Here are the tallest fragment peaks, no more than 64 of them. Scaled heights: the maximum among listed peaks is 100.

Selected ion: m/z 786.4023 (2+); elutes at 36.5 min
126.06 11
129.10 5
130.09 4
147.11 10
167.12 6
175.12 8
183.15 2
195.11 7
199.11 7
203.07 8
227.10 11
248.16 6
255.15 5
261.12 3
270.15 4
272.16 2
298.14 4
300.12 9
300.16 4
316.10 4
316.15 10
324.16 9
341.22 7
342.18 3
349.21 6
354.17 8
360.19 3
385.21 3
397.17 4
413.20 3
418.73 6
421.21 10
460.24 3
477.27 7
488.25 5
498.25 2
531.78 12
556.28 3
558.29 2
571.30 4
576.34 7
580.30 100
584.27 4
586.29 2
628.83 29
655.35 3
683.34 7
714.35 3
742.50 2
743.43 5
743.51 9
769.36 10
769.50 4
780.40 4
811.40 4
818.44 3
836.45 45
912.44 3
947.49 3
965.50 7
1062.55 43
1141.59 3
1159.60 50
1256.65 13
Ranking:
* SDLPPPEPYVQTTK: firm
Modified residues: none | Chemical formula: C71H110N16O24 | Calculated mass: 1570.7879 Da | Precursor mass error: +1.4 ppm | Bonds covered: 11 of 13 | Protein's organism: Homo sapiens | Order not fixed by the main ion series: S1-D2, P8-Y9
Labelled peaks:
126.06 11 unassigned
129.10 5 y1-H2O
130.09 4 y1-NH3
147.11 10 y1
167.12 6 internal PP-CO
175.12 8 unassigned
183.15 2 unassigned
195.11 7 internal PP
199.11 7 internal PE-CO
203.07 8 b2
227.10 11 internal PE
248.16 6 y2
255.15 5 unassigned
261.12 3 internal PY
270.15 4 unassigned
272.16 2 unassigned
298.14 4 b3-H2O
300.12 9 unassigned
300.16 4 unassigned
316.10 4 unassigned
316.15 10 b3
324.16 9 internal PPE
341.22 7 unassigned
342.18 3 unassigned
349.21 6 y3
354.17 8 unassigned
360.19 3 internal PYV
385.21 3 a4
397.17 4 unassigned
413.20 3 b4
418.73 6 y7 2+
421.21 10 internal PPPE
460.24 3 y4-NH3
477.27 7 y4
488.25 5 internal PYVQ
498.25 2 unassigned
531.78 12 y9 2+
556.28 3 unassigned
558.29 2 unassigned
571.30 4 y10-H2O 2+
576.34 7 y5
580.30 100 y10 2+
584.27 4 internal PPEPY
586.29 2 internal PEPYV
628.83 29 y11 2+
655.35 3 unassigned
683.34 7 internal PPEPYV
714.35 3 internal PEPYVQ
742.50 2 unassigned
743.43 5 unassigned
743.51 9 unassigned
769.36 10 unassigned
769.50 4 unassigned
780.40 4 unassigned
811.40 4 unassigned
818.44 3 y7-H2O
836.45 45 y7
912.44 3 unassigned
947.49 3 y8-H2O
965.50 7 y8
1062.55 43 y9
1141.59 3 y10-H2O
1159.60 50 y10
1256.65 13 y11

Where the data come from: Material from Homo sapiens was analysed. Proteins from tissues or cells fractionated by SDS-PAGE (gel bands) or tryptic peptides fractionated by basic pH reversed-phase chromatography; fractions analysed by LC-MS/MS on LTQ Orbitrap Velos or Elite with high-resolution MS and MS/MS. Experimental condition: clinical group: histologically normal; time: adult; material: CD4+ T cells; extract: basic reversed-phase peptide fractionation; method: basic reversed-phase fractionation, LTQ Orbitrap Elite; fraction: 21. The fragmentation method was HCD.